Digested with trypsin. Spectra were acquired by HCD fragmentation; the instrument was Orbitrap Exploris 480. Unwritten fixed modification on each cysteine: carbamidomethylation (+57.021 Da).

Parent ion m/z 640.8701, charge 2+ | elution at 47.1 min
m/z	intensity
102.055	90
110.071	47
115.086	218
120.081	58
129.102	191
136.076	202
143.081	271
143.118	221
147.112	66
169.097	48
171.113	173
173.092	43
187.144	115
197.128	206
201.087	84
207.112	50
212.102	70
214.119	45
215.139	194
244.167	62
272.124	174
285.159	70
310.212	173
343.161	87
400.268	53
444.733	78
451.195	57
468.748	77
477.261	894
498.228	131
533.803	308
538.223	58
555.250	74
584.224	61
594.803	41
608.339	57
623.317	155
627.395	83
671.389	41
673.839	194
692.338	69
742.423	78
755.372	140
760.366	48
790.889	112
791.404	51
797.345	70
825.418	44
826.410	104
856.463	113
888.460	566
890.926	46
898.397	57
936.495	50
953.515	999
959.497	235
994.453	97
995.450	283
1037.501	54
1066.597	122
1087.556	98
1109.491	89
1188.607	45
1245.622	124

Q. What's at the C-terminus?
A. K, that is, lysine.

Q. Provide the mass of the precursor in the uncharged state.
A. It is 1279.726 Da, since (m/z − 1.00728) × 2 gives that value.

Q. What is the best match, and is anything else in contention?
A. LTLPNDQVRPK [confident, 99%]

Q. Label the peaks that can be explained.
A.
129.102  y1-H2O
147.112  y1
187.144  a2
197.128  b2-H2O
215.139  b2
244.167  y2
310.212  b3-H2O
400.268  y3
468.748  y8-NH3++
477.261  y8++
533.803  y9++
627.395  y5
742.423  y6
856.463  y7
936.495  y8-NH3
953.515  y8
1066.597  y9
Probably co-isolated: AAEAAYTGTQAPVEEMRK (3+), giving b2 143.081, b3 272.124, b4 343.161, y5 692.338, y6 791.404, y7 888.460, y8 959.497, y9 1087.556, y10 1188.607, y11 1245.622